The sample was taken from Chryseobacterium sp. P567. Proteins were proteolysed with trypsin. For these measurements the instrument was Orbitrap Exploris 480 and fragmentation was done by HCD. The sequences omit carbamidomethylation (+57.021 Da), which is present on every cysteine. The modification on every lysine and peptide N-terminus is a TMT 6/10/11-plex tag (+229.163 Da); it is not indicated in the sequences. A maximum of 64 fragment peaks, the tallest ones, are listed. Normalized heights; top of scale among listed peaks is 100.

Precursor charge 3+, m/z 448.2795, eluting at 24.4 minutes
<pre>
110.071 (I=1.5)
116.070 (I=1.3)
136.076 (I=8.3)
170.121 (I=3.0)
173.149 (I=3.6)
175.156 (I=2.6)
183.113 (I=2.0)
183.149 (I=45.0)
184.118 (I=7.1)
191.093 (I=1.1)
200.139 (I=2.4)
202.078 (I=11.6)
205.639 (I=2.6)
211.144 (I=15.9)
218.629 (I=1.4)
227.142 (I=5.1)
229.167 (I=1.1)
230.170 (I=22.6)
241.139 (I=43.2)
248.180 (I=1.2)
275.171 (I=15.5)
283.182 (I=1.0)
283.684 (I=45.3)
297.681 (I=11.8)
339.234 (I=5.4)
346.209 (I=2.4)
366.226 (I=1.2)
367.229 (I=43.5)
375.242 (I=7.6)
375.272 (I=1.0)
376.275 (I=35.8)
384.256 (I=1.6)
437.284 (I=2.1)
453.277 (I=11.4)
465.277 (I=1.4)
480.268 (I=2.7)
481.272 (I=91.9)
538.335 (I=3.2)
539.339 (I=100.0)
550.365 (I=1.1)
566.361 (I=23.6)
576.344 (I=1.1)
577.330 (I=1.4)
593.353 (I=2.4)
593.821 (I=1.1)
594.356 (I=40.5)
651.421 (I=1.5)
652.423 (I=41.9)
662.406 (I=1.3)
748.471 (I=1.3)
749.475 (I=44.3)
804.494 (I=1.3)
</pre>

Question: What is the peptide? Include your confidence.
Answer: HNIPLYK 99%

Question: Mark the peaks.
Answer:
* 376.275 = y_1
* 539.339 = y_2
* 652.423 = y_3
* 749.475 = y_4
* 375.242 = y_4(2+)
* 367.229 = b_1
* 184.118 = b_1(2+)
* 481.272 = b_2
* 241.139 = b_2(2+)
* 594.356 = b_3
* 297.681 = b_3(2+)
* 346.209 = b_4(2+)
* 804.494 = b_5
* 576.344 = b_3-18
* 577.330 = b_3-17
* 339.234 = a_1
* 453.277 = a_2
* 566.361 = a_3
* 183.149 = int IP-28
* 211.144 = int IP
* 110.071 = immonium H
* 136.076 = immonium Y
* 230.170 = intact tag

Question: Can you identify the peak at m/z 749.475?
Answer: The peak at m/z 749.475 belongs to y_4, i.e. the last 4 residues (PLYK), charge 1+.

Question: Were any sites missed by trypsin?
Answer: There are none.

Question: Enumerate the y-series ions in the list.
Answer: y1, y2, y3 and y4.

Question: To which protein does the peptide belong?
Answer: Phytanoyl-CoA dioxygenase (EU348_21645, A0A411DTK6, Chryseobacterium indologenes), residues 25 to 31.